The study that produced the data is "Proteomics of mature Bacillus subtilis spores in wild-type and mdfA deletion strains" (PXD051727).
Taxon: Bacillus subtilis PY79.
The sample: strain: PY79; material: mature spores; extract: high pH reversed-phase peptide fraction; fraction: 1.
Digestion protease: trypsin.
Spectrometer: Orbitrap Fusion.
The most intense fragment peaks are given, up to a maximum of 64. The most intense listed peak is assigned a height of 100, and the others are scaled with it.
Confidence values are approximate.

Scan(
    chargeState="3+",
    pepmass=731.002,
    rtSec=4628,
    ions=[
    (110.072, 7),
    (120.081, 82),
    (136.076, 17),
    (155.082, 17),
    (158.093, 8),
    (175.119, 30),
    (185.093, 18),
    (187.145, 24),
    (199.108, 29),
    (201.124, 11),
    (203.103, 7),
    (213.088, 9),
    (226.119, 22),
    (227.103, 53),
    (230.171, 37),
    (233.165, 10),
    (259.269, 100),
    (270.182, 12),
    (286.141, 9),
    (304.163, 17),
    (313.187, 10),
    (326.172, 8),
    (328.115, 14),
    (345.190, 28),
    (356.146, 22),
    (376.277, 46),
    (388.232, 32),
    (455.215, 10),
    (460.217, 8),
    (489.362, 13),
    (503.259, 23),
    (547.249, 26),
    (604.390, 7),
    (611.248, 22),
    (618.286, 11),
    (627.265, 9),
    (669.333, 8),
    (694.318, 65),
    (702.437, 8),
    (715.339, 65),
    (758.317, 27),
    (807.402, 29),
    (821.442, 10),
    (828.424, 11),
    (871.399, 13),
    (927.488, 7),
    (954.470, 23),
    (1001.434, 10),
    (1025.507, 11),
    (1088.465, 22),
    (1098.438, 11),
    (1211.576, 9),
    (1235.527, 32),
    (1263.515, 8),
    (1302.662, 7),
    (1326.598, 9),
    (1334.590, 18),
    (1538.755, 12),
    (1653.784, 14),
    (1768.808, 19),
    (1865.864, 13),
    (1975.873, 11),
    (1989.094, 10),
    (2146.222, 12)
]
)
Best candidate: TTTPEEVGDTAAFLFSDM(ox)SR (highly likely)
Molecular formula: C93H143N23O36S; Monoisotopic mass: 2189.9787 Da; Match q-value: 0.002; Taxon: Bacillus subtilis; Order taken from the database: T3-F13, S16-S19
Interpreted peaks: y1 175.12; y5 611.25; y6 758.32; y7 871.40; b2 203.10; y1-NH3 158.09; y3-CH4SO 345.19; y4-CH4SO 460.22; y5-CH4SO 547.25; y6-CH4SO 694.32; y7-CH4SO 807.40; y8-CH4SO 954.47; y8-NH3 1001.43; y9-CH4SO 1025.51; b2-H2O 185.09; b3-H2O 286.14; immonium F 120.08